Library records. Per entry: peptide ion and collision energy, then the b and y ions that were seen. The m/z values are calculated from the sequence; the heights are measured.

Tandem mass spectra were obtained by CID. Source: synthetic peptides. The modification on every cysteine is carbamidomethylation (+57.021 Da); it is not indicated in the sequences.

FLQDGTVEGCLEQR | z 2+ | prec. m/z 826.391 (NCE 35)
261.160 <3%> (b2);
303.178 <12%> (y2);
389.218 <11%> (b3);
432.220 <16%> (y3);
504.245 <17%> (b4);
545.304 <16%> (y4);
546.261 <4%> (y9++);
561.267 <3%> (b5);
632.285 <3%> (y11++);
662.314 <10%> (b6);
696.315 <41%> (y12++);
705.335 <17%> (y5);
752.857 <3%> (y13++);
761.383 <18%> (b7);
762.356 <97%> (y6);
890.425 <23%> (b8);
891.399 <100%> (y7);
947.447 <6%> (b9);
990.467 <49%> (y8);
1091.515 <15%> (y9);
1107.478 <6%> (b10);
1148.536 <33%> (y10);
1220.562 <13%> (b11);
1263.563 <35%> (y11);
1349.604 <10%> (b12);
1391.622 <6%> (y12);
1477.663 <5%> (b13)

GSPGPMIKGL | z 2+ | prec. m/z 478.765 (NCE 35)
299.135 <2%> (b4);
317.218 <3%> (y3);
406.739 <100%> (y8++);
413.218 <2%> (b9++);
450.255 <1%> (y9++);
640.312 <2%> (b7);
658.396 <5%> (y6);
715.417 <2%> (y7);
768.407 <1%> (b8);
812.470 <3%> (y8);
825.429 <1%> (b9)

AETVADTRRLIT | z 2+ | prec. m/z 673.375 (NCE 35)
201.087 <5%> (b2);
233.150 <1%> (y2);
302.135 <9%> (b3);
380.245 <100%> (y6++);
401.203 <4%> (b4);
437.759 <6%> (y7++);
472.240 <2%> (b5);
473.277 <3%> (y8++);
500.762 <41%> (b9++);
502.335 <10%> (y4);
522.812 <10%> (y9++);
557.304 <53%> (b10++);
573.336 <90%> (y10++);
587.267 <7%> (b6);
613.846 <91%> (b11++);
637.857 <3%> (y11++);
658.436 <3%> (y5);
759.484 <31%> (y6);
844.416 <6%> (b8);
874.510 <3%> (y7);
945.548 <2%> (y8)

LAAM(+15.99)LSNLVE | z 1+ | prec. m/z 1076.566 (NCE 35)
403.201 <1%> (b4);
516.285 <3%> (b5);
603.317 <2%> (b6);
674.372 <3%> (y6);
717.360 <8%> (b7);
821.407 <3%> (y7);
830.444 <39%> (b8);
892.444 <3%> (y8);
929.512 <100%> (b9)

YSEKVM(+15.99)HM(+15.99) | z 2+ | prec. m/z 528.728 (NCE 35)
166.053 <45%> (y1);
251.103 <27%> (b2);
303.112 <36%> (y2);
380.145 <18%> (b3);
403.680 <36%> (y6++);
446.205 <73%> (b7++);
447.196 <100%> (y7++);
450.148 <64%> (y3);
508.240 <27%> (b4);
549.216 <36%> (y4);
607.309 <27%> (b5);
677.311 <64%> (y5);
754.344 <36%> (b6);
806.354 <73%> (y6);
891.403 <64%> (b7);
893.386 <18%> (y7)

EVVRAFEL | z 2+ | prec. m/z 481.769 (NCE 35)
229.118 <21%> (b2);
242.648 <7%> (b4++);
261.145 <100%> (y2);
278.166 <7%> (b5++);
328.187 <21%> (b3);
351.700 <14%> (b6++);
367.713 <14%> (y6++);
408.213 <79%> (y3);
416.222 <83%> (b7++);
417.248 <76%> (y7++);
555.325 <17%> (b5);
635.351 <52%> (y5);
702.393 <55%> (b6);
734.420 <55%> (y6);
831.436 <79%> (b7);
833.488 <17%> (y7)

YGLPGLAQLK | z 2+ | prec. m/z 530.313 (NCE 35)
221.092 <14%> (b2);
334.176 <19%> (b3);
363.729 <29%> (y7++);
388.255 <1%> (y3);
420.271 <14%> (y8++);
431.229 <1%> (b4);
459.293 <4%> (y4);
572.377 <1%> (y5);
601.334 <3%> (b6);
629.398 <5%> (y6);
672.372 <1%> (b7);
726.451 <100%> (y7);
839.535 <2%> (y8);
896.556 <2%> (y9);
913.514 <2%> (b9)

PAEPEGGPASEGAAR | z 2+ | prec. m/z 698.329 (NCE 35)
246.156 <2%> (y2);
298.140 <21%> (b3);
331.167 <2%> (y7++);
374.215 <8%> (y4);
395.193 <2%> (b4);
501.236 <2%> (y11++);
503.257 <7%> (y5);
524.235 <5%> (b5);
549.762 <68%> (y12++);
581.257 <4%> (b6);
590.289 <10%> (y6);
614.284 <11%> (y13++);
638.278 <5%> (b7);
649.802 <2%> (y14++);
661.326 <1%> (y7);
758.379 <21%> (y8);
806.368 <3%> (b9);
815.401 <13%> (y9);
872.422 <25%> (y10);
893.400 <2%> (b10);
1001.465 <4%> (y11);
1022.443 <3%> (b11);
1098.517 <100%> (y12);
1221.538 <2%> (b14);
1227.560 <5%> (y13);
1298.597 <1%> (y14)

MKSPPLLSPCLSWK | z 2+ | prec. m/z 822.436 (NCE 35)
260.143 <4%> (b2);
347.175 <7%> (b3);
420.224 <2%> (y3);
533.308 <1%> (y4);
600.826 <5%> (y10++);
649.352 <100%> (y11++);
654.364 <3%> (b6);
693.339 <17%> (y5);
749.383 <4%> (b13++);
756.916 <3%> (y13++);
767.448 <10%> (b7);
790.392 <18%> (y6);
854.480 <5%> (b8);
877.424 <23%> (y7);
990.508 <8%> (y8);
1103.592 <3%> (y9);
1200.645 <14%> (y10);
1224.648 <3%> (b11);
1297.697 <33%> (y11);
1311.680 <2%> (b12);
1384.729 <24%> (y12);
1497.759 <2%> (b13)

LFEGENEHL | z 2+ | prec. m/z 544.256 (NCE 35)
256.627 <2%> (y4++);
261.160 <45%> (b2);
269.161 <3%> (y2);
390.202 <13%> (b3);
398.203 <4%> (y3);
414.180 <5%> (y7++);
447.224 <2%> (b4);
478.709 <27%> (b8++);
487.714 <31%> (y8++);
512.246 <19%> (y4);
576.266 <2%> (b5);
641.289 <4%> (y5);
698.310 <47%> (y6);
827.353 <100%> (y7);
956.411 <4%> (b8);
974.421 <5%> (y8)

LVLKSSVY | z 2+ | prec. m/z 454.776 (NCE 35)
182.081 <24%> (y1);
213.160 <33%> (b2);
281.150 <2%> (y2);
326.244 <3%> (b3);
364.239 <4%> (b7++);
583.309 <8%> (y5);
628.403 <1%> (b6);
696.393 <100%> (y6);
727.471 <47%> (b7);
795.461 <2%> (y7)

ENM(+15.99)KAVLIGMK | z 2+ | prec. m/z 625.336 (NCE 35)
335.175 <64%> (y3);
391.128 <18%> (b3);
448.259 <45%> (y4);
503.793 <36%> (y9++);
552.283 <27%> (b10++);
560.815 <55%> (y10++);
561.343 <100%> (y5);
590.260 <18%> (b5);
660.411 <45%> (y6);
689.329 <9%> (b6);
731.448 <82%> (y7);
802.413 <9%> (b7);
859.543 <45%> (y8);
915.497 <18%> (b8);
1103.559 <18%> (b10);
1120.622 <18%> (y10)